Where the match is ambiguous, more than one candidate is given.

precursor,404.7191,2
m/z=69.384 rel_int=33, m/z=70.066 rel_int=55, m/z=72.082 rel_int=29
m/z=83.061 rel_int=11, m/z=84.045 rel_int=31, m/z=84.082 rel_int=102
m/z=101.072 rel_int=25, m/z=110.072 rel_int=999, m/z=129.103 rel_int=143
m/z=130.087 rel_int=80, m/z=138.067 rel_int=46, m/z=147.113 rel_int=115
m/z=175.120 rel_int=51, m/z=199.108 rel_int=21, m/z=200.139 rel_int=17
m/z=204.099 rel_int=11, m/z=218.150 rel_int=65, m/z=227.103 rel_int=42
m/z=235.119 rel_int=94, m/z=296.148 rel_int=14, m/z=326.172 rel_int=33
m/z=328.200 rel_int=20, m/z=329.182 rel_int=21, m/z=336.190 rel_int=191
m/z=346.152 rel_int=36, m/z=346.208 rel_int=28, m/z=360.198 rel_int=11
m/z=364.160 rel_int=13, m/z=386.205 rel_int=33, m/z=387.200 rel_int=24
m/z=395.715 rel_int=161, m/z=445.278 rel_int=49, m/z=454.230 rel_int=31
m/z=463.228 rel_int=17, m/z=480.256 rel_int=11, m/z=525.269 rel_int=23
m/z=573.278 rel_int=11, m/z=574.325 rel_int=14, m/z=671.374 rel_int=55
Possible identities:
1. HPEVQAK (0.99)
Modified residues: none
Elemental formula: C35H57N11O11
Cleavages seen: 6 of 6
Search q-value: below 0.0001
From protein: Cytochrome P450 2C44 (Cyp2c23, E9Q5K4)
Location: 320-326
Measured neutral mass: 807.424 Da
Stretches of unproven order: none
Marked peaks: 70.066 [imm P] | 72.082 [imm V] | 84.045 [imm E-H2O] | 84.082 [imm K-NH3] | 101.072 [imm Q] | 110.072 [imm H] | 129.103 [y1-H2O] | 130.087 [y1-NH3] | 147.113 [y1] | 199.108 [PE-CO internal] | 200.139 [y2-H2O] | 218.150 [y2] | 227.103 [PE internal] | 235.119 [b2] | 296.148 [b5++] | 326.172 [PEV internal] | 328.200 [y3-H2O] | 329.182 [y3-NH3] | 336.190 [y6++] | 346.152 [b3-H2O] | 346.208 [y3] | 364.160 [b3] | 395.715 [parent-H2O++] | 445.278 [y4] | 454.230 [PEVQ internal] | 463.228 [b4] | 525.269 [PEVQA internal] | 573.278 [b5-H2O] | 574.325 [y5] | 671.374 [y6]

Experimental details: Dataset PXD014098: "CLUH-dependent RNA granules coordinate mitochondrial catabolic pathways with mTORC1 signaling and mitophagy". This sample is of Mus musculus origin. Recorded for this sample: material: primary hepatocytes; genotype: liver-specific Cluh knockout. Digestion: trypsin. MS instrument: Q Exactive | fragmentation: HCD.